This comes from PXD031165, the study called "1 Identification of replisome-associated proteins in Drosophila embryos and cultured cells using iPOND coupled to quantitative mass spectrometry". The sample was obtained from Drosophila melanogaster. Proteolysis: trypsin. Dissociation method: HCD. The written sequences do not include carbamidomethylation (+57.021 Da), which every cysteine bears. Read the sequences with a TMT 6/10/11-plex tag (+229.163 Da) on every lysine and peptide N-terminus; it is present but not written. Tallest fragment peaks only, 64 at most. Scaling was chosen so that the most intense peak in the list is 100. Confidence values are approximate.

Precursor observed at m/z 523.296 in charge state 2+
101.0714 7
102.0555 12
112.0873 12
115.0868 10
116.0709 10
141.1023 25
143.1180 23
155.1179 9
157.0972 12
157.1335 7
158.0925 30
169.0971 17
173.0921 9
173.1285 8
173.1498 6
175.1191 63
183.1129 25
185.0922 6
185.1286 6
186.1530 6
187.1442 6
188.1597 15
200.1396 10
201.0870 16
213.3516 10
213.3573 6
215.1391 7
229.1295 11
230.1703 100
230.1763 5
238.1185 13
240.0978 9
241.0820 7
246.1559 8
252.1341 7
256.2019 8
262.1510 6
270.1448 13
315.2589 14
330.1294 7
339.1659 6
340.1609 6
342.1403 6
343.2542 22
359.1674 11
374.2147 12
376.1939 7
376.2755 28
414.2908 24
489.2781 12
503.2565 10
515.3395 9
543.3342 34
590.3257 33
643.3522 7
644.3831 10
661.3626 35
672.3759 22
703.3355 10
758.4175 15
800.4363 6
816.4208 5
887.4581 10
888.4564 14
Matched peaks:
y(1) +R: 175.12
y(2) +A: 246.16
y(3) +Q: 374.21
y(4) +E: 503.26
y(4)^2+: 252.13
y(6) +AE: 703.34
b(1) +L: 343.25
b(2) +A: 414.29
b(3) +E: 543.33
b(4) +E: 672.38
b(5) +Q: 800.44
y(1)-NH3: 158.09
y(2)-NH3: 229.13
a(1): 315.26
a(3): 515.34
a(4): 644.38
int AEE: 330.13
imm. Q: 101.07
imm. E: 102.06
imm. R-NH3: 112.09
intact tag: 230.17
Interpretation: LAEEQAR
Estimated probability: 99%
Close rivals: none
Modifications: only the fixed ones; Elemental formula: C41[13C]4H77N12[15N]O15; Source protein: Splicing factor YJU2 (Dmel\CG8435, Q7JVH0); Location: 113-119; Species: Drosophila melanogaster; Neutral mass: 1044.577 Da